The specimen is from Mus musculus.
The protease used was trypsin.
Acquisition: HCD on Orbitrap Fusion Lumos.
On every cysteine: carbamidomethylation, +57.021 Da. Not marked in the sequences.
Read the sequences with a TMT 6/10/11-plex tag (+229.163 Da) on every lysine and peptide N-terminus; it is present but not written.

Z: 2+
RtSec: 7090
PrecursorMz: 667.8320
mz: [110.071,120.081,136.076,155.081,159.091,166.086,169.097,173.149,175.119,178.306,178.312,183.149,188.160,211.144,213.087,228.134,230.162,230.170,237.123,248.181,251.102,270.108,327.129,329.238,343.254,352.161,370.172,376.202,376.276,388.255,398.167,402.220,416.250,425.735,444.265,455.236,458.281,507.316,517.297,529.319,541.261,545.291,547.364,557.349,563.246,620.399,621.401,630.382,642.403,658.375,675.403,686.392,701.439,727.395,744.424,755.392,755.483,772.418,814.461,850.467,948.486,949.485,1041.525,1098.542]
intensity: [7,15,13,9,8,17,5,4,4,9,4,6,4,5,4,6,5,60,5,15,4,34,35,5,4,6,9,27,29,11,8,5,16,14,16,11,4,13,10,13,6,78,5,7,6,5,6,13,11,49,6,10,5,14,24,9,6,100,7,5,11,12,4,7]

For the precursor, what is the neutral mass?
That works out to 1333.649 Da: (m/z − 1.00728) × 2.

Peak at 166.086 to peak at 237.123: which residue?
The step is 71.037; alanine (A) has residue mass 71.037 and matches it.

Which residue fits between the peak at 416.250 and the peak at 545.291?
A residue mass of 129.043, that of glutamate (E), matches the observed gap of 129.041.

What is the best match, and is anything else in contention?
WELNPGDGAF
ID confidence: 99%

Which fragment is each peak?
| m/z | ion |
|---|---|
| 772.418 | b(4)+ |
| 545.291 | b(2)+ |
| 230.170 | intact tag |
| 658.375 | b(3)+ |
| 327.129 | internal PGDG |
| 270.108 | internal PGD |
| 744.424 | a(4)+ |
| 166.086 | y(1)+ |
| 416.250 | b(1)+ |
| 120.081 | imm F |
| 630.382 | a(3)+ |
| 388.255 | a(1)+ |
| 517.297 | a(2)+ |
| 755.392 | b(4)-NH3+ |
| 159.091 | imm W |
| 398.167 | internal PGDGA |
| 1098.542 | b(8)+ |
| 563.246 | y(6)+ |
| 237.123 | y(2)+ |
| 1041.525 | b(7)+ |

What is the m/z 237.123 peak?
m/z 237.123, ion y(2)+, the last 2 residues (AF), charge 1+.